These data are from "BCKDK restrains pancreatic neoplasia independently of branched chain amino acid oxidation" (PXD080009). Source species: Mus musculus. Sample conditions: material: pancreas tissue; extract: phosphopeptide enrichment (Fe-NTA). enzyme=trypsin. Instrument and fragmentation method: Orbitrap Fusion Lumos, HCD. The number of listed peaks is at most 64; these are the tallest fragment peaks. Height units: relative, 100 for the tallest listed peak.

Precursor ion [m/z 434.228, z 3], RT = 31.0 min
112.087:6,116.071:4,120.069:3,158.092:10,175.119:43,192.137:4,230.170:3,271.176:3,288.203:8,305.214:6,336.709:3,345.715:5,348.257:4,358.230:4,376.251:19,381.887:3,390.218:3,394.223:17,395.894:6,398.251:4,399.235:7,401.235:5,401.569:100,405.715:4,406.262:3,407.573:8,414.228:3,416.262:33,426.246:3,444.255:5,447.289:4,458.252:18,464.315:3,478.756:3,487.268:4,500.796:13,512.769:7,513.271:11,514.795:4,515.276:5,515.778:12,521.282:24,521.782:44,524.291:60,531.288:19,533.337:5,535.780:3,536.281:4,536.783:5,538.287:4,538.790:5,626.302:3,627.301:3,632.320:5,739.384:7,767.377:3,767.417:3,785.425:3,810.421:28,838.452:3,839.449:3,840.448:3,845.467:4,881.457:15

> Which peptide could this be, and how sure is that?
(+304.21)-AAS(+79.97)RDQLR (0.99)

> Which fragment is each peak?
- parent-H3PO4(3+), 401.569
- y1, 175.119
- y3, 416.262
- b1, 376.251
- y4, 531.288
- b6-H3PO4(2+), 458.252
- b5-H3PO4(2+), 394.223
- y1-NH3, 158.092
- y2, 288.203
- y3-NH3, 399.235
- intact tag, 305.214
- immonium R-NH3, 112.087
- y3-H2O, 398.251
- b2, 447.289
- b7-H3PO4(2+), 514.795
- a1, 348.257
- b4-H3PO4(2+), 336.709
- y7-H3PO4(2+), 414.228
- y2-NH3, 271.176

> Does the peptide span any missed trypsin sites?
1: after R4.

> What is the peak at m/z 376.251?
m/z 376.251: b1, the first residue (A), charge 1+.

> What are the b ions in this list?
b1 and b2.

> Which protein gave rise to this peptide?
Tight junction protein 2 (Tjp2, Q9Z0U1), residues 958 to 965.